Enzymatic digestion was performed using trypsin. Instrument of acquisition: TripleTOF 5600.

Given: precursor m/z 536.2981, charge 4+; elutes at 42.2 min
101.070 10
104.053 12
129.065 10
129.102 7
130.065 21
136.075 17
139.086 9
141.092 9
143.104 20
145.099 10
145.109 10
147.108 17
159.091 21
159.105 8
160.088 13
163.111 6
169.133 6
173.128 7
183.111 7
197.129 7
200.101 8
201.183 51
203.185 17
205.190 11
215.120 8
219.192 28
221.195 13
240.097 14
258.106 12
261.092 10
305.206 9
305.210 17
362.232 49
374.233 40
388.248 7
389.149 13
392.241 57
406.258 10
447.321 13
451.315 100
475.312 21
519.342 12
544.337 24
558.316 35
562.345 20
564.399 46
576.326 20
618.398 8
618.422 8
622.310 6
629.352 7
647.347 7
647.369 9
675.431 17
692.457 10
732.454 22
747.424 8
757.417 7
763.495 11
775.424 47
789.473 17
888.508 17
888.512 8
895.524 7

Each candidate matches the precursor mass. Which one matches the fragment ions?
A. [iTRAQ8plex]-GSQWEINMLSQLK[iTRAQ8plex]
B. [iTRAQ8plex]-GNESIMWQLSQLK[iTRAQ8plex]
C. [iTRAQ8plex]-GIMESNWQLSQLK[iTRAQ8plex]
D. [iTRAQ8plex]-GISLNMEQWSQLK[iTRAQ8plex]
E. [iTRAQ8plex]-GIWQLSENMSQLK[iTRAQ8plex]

D.

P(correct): 0.99
Peak assignments: 101.070: immonium Q, 104.053: immonium M, 159.091: immonium W, 305.210: intact tag, 362.232: b1, 389.149: int. MEQ, 447.321: a2, 451.315: y1, 475.312: b2, 544.337: b3-H2O, 562.345: b3, 564.399: y2, 675.431: b4, 692.457: y3, 789.473: b5
Apparently also in the isolation window: [iTRAQ8plex]-SPSAQLMEQVAQLK[iTRAQ8plex], 4+, precursor 535.30. Ions: 576.326: b3, 763.495: y4, 775.424: b5, 888.508: b6